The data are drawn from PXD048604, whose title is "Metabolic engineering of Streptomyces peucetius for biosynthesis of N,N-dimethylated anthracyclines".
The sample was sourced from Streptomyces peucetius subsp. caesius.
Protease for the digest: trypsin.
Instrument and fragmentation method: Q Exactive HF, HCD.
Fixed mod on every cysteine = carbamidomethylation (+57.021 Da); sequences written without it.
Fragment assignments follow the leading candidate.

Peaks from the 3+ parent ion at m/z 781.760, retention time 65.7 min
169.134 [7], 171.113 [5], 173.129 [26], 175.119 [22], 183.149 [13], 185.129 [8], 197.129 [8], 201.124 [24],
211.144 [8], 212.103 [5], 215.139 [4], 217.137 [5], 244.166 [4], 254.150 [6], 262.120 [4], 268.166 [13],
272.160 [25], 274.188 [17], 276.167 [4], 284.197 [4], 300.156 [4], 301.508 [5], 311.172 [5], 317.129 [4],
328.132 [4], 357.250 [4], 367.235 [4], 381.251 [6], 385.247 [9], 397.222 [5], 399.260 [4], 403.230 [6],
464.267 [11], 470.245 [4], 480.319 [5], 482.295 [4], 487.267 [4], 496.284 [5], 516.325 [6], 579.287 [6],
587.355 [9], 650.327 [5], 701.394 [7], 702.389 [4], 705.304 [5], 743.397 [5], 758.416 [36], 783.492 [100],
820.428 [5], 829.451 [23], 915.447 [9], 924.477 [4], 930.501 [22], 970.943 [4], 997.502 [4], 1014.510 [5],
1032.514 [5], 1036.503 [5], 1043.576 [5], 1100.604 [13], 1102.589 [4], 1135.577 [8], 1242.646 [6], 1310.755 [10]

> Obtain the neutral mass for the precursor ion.
(m/z − 1.00728) × 3 = 2342.258 Da.

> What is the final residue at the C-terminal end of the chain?
R, that is, arginine.

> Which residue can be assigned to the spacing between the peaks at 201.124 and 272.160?
A difference of 71.036 is observed; it matches alanine (A), residue mass 71.037.

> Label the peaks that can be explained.
y1 +R = 175.12, y2 +V = 274.19, y3 +E = 403.23, y5 +AL = 587.36, y6 +N = 701.39, y7 +G = 758.42, y8 +A = 829.45, y9 +T = 930.50, y10 +L = 1043.58, y11 +G = 1100.60, y13 +PL = 1310.76, b2 +TV = 201.12, b3 +A = 272.16, b4 +L = 385.25, b3-H2O = 254.15, b4-H2O = 367.24, b5-H2O = 480.32, a2 = 173.13, a3 = 244.17, a4 = 357.25, int(VA) = 171.11, int(PL-CO) = 183.15, int(AL) = 185.13, int(LT-H2O) = 197.13, int(PL) = 211.14, int(LT) = 215.14, int(PLG) = 268.17, int(VAL) = 284.20, int(PLGL) = 381.25, int(ALLT) = 399.26, int(PLGLT) = 482.30

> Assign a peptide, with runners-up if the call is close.
- TVALLTDMSTPLGLTAGNALEVR [very high, 99%]

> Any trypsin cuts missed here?
The peptide contains none.